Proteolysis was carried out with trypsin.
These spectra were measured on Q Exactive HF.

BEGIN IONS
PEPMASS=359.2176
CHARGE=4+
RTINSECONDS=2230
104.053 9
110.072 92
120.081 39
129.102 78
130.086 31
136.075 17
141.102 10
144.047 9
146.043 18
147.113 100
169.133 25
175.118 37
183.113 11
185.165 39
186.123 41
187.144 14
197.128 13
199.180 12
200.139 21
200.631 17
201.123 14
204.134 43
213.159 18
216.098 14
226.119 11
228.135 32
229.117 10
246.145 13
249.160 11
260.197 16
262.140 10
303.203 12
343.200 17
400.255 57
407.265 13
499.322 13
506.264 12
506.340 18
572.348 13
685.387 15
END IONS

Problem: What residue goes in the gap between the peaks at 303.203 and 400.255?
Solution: Spacing 97.052 -> proline (P), residue mass 97.053.

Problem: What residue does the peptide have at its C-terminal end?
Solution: Residue: lysine (K).

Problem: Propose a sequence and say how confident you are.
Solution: LDKTNIIHVPVGK
Probability: 0.99

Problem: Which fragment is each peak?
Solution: 110.072 is imm H, 129.102 is y1-H2O, 130.086 is y1-NH3, 147.113 is y1, 169.133 is int. VP-CO, 186.123 is y2-H2O, 197.128 is int. VP, 200.139 is int. NI-CO, 200.631 is y4 2+, 201.123 is a2, 204.134 is y2, 216.098 is int. TN, 228.135 is int. NI, 229.117 is b2, 303.203 is y3, 343.200 is b6 2+, 400.255 is y4, 499.322 is y5, 685.387 is b6